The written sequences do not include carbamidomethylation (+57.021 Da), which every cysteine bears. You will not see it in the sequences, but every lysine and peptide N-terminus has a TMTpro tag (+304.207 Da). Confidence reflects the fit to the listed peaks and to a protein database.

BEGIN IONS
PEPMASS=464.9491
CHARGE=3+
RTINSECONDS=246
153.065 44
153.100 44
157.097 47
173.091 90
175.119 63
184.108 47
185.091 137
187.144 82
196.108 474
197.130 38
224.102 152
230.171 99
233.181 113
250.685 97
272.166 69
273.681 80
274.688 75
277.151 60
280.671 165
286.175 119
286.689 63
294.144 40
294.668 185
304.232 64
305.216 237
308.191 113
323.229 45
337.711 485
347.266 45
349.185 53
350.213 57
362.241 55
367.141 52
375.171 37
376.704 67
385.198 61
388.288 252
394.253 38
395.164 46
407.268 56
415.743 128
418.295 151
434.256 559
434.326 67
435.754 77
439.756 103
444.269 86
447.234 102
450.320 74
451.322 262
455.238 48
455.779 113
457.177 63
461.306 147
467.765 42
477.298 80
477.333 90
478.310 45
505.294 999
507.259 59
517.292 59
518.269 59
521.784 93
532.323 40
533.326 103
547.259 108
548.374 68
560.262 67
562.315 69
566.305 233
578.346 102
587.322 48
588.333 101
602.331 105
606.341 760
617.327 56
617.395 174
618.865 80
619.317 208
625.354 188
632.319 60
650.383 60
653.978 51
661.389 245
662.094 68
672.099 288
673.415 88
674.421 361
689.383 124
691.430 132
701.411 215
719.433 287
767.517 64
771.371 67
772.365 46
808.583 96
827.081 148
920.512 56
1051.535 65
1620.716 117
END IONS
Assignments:
451.322 → y1+ +K
548.374 → y2+ +P
274.688 → y2++
617.395 → y3+ +S[Dehydrated]
674.421 → y4+ +G
337.711 → y4++
394.253 → y5++ +L
434.256 → b1+ +E
505.294 → b2+ +A
606.341 → b3+ +T
719.433 → b4+ +L
588.333 → b3-H2O+
701.411 → b4-H2O+
477.298 → a2+
578.346 → a3+
691.430 → a4+
224.102 → int GS[Dehydrated]P
286.175 → int ATL
305.216 → whole tag
Hits:
* EATLGS[Dehydrated]PK (90%)
Modified residues: dehydration on S6; Chemical formula: C50[13C]14H107N11[15N]4O18; Share of listed intensity explained: 41%; Cleavages seen: 7 of 7; From protein: Ankyrin-2 (ANK2, Q01484); Neutral mass: 1391.825 Da; Order not fixed by the main ion series: none

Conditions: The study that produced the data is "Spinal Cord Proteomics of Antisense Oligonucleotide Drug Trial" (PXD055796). Sample organism: Homo sapiens. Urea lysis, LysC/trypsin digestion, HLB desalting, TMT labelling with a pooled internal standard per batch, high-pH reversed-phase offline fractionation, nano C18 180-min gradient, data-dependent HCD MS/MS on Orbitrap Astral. Conditions of this sample: run type: fraction series; material: spinal cord tissue; extract: high-pH reversed-phase peptide fraction; fraction: 58. Proteins were proteolysed with trypsin. Spectra from Orbitrap Astral, fragmentation method HCD.